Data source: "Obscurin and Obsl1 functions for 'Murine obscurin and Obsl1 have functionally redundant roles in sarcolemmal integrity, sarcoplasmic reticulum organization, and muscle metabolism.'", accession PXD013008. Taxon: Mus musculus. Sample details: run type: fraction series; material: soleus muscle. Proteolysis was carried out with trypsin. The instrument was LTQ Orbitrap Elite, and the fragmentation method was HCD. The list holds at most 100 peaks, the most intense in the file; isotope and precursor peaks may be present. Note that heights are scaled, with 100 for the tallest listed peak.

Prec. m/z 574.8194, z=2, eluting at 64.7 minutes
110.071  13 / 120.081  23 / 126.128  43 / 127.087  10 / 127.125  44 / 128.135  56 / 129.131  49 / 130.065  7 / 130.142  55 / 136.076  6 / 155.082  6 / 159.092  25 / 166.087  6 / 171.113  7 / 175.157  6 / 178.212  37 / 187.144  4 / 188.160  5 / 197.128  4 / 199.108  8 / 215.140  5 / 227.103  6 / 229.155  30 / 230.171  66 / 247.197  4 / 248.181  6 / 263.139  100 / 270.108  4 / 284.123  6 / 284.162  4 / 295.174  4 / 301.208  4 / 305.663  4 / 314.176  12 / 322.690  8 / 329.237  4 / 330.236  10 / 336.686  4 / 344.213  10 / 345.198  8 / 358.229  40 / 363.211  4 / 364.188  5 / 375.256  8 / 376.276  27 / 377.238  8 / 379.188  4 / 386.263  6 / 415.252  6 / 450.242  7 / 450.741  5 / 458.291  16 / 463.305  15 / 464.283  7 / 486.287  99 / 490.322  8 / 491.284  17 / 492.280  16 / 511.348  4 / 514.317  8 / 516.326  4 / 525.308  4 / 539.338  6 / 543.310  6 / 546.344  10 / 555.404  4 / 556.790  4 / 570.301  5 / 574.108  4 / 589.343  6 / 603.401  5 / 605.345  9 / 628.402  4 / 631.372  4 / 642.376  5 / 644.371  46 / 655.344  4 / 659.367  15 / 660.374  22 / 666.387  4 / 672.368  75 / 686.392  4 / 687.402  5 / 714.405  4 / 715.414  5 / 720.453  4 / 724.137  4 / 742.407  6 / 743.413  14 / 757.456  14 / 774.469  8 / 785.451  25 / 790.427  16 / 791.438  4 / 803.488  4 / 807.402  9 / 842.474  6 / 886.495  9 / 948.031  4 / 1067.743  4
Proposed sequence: [+229.1629]-QQWITPF (fairly confident)
PTMs: a TMT 6/10/11-plex tag on the N-terminus
Elemental formula: C53[13C]4H82N11[15N]O13
Share of listed intensity explained: 59%
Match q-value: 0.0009
Source protein: Short-chain specific acyl-CoA dehydrogenase, mitochondrial (Acads, Q07417)
Protein positions: 137-143
Specificity: one end was not made by the enzyme
Order not fixed by the main ion series: none
Assignments:
ion	m/z
y1	166.09
y2	263.14
y3	364.19
b1	358.23
b2	486.29
b3	672.37
b4	785.45
b5	886.50
b3-NH3	655.34
a1	330.24
a2	458.29
a3	644.37
a4	757.46
int. TP-CO	171.11
int. IT-CO	187.14
int. IT-H2O	197.13
int. TP	199.11
int. IT	215.14
immonium F	120.08
immonium W	159.09
tag ion	230.17
reporter ion	126.13
reporter ion	127.13
reporter ion	128.14
reporter ion	129.13
reporter ion	130.14